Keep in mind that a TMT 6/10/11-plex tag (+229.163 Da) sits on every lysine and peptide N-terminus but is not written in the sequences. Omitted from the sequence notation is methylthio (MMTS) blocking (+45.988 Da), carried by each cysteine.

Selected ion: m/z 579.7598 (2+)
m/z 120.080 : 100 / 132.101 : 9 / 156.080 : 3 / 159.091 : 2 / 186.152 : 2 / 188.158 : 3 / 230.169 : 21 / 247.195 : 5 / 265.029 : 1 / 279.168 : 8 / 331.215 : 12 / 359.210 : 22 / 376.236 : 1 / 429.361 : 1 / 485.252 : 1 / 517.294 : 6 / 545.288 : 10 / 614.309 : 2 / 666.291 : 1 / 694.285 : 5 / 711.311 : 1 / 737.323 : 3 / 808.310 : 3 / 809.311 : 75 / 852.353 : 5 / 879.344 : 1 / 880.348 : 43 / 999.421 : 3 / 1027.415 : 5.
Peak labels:
132.101 y1
279.168 y2
359.210 b1
545.288 b2
694.285 b3
809.311 b4
880.348 b5
1027.415 b6
331.215 a1
517.294 a2
666.291 a3
852.353 a5
999.421 a6
265.029 int CD
120.080 immonium F
159.091 immonium W
230.169 intact tag
Best hit: EWCDAFL
Chance of being right: 0.99
Chemical formula: C50[13C]4H76N9[15N]O14S2 | Calculated monoisotopic mass: 1157.5088 Da | Intensity explained: 93% | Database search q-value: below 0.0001 | Measured neutral mass: 1157.505 Da

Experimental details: Species in the dataset: Mus musculus and Rattus norvegicus. Proteolytic enzyme: trypsin. Measurements were performed with Q Exactive HF as the instrument.